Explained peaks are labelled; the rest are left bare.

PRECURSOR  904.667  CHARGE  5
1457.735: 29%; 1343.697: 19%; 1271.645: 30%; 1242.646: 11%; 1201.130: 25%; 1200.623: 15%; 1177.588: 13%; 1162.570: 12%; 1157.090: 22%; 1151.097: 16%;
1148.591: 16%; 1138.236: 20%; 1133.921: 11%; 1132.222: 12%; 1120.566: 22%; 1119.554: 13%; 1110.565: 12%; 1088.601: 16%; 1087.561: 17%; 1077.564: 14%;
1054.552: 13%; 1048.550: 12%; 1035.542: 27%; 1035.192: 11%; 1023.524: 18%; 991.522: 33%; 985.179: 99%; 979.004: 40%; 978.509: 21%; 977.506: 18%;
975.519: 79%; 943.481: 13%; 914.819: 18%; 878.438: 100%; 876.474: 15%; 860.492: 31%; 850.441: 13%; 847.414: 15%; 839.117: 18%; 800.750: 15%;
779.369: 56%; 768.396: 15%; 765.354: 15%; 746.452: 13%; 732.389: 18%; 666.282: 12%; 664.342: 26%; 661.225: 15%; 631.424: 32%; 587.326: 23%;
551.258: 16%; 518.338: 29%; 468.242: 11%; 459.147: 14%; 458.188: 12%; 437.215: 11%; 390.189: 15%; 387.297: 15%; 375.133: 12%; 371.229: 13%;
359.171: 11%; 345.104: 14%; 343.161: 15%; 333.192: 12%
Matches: unknown
Measured neutral mass: 4518.299 Da

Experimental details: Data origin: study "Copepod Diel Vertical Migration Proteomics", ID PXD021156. The sample was prepared from Pleuromamma xiphias. Sample conditions: material: whole body (single copepod); setting: open ocean, subtropical Atlantic, plankton tow. Digest: trypsin. Instrument = Q Exactive; fragmentation = HCD.